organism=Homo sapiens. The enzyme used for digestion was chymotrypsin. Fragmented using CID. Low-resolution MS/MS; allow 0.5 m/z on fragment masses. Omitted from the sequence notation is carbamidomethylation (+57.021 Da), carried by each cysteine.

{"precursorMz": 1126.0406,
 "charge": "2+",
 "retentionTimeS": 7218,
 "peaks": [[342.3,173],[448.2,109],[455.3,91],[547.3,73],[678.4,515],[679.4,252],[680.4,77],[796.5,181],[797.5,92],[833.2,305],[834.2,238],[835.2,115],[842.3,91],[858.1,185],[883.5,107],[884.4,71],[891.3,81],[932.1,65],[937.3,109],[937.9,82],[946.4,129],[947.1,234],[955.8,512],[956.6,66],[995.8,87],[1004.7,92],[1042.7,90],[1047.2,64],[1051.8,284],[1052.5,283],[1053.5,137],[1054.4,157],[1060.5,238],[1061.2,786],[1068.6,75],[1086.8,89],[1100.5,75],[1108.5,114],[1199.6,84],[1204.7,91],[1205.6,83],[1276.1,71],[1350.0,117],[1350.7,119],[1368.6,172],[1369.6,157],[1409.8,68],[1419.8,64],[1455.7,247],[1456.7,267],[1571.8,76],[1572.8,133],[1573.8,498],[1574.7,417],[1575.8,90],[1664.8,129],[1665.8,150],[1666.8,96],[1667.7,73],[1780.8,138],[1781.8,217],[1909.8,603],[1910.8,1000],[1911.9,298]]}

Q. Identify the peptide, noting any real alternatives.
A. DCLGCVHPISTQSPDLEPIL
Match probability: 99%
Could also be: nothing close

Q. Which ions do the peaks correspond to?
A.
ion	m/z
y3	342.3
y7	796.5
y7 isotope	797.5
b7	842.3
y8	883.5
y8 isotope	884.4
y17^2	932.1
b17^2	955.8
b9	1052.5
b9 isotope	1053.5
y19^2	1068.6
y11	1199.6
b12-H2O	1350.7
b12	1368.6
b12 isotope	1369.6
y13	1409.8
b13	1455.7
b13 isotope	1456.7
b16	1780.8
b17	1909.8

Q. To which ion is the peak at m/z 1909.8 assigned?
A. The peak at m/z 1909.8 belongs to b17, i.e. the first 17 residues (DCLGCVHPISTQSPDLE), charge 1+.

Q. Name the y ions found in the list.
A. y3, y7, y8, y11, y13, y17 and y19.

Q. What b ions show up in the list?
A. b7, b9, b12, b13, b16 and b17.